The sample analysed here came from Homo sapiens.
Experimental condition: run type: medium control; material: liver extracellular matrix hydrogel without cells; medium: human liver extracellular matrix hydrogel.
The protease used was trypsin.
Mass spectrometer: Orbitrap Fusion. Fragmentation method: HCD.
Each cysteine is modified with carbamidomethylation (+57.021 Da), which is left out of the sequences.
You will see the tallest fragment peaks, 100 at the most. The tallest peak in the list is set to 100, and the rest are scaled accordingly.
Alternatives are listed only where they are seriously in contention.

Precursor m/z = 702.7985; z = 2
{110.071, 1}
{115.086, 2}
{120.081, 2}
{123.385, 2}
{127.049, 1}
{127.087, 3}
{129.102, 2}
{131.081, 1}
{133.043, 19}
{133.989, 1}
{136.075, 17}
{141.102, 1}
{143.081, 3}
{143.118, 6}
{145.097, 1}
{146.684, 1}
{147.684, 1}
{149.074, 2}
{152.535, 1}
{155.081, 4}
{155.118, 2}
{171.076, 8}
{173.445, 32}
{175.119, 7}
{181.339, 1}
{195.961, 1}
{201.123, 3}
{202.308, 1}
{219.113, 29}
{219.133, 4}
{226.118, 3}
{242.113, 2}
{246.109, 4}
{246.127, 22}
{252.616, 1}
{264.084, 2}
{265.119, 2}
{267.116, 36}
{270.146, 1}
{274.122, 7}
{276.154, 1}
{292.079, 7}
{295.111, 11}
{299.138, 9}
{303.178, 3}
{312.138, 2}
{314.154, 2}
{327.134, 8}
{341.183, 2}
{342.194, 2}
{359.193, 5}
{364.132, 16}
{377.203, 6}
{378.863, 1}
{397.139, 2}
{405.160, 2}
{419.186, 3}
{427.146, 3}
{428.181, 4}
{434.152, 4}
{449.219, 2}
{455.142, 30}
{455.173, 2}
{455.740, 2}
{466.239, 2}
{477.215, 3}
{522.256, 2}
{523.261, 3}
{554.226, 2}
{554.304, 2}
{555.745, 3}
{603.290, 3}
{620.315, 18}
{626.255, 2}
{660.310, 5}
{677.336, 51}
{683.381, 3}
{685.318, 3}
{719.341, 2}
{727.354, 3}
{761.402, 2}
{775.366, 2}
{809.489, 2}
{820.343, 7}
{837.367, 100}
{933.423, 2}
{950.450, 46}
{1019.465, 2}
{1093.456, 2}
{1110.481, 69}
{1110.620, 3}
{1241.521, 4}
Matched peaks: y1 (175.119), y2 (303.178), y3 (466.239), y4 (523.261), y5 (620.315), y6 (677.336), y7 (837.367), y7(2+) (419.186), y8 (950.450), y9 (1110.481), y9(2+) (555.745), y10 (1241.521), b2 (295.111), b3 (455.142), y3-NH3 (449.219), y5-NH3 (603.290), y6-NH3 (660.310), y7-NH3 (820.343), y8-NH3 (933.423), y9-NH3 (1093.456), a2 (267.116), a3 (427.146), int GP-CO (127.087), int GP (155.081), int CI-CO (246.127), int MC-CO (264.084), int CI (274.122), int MC (292.079), int MCI (405.160), int CIC (434.152), imm. C(cam) (133.043), imm. Y (136.075)
Shortlist: {"YMCICGPGYQR": 0.99}
Modifications: only the fixed ones | Molecular formula: C59H89N17O17S3 | Intensity explained: 69% | Backbone bonds with an ion: 10 of 10 | Source protein: Fibrillin-1 (FBN1, P35555) | Observed mass: 1403.582 Da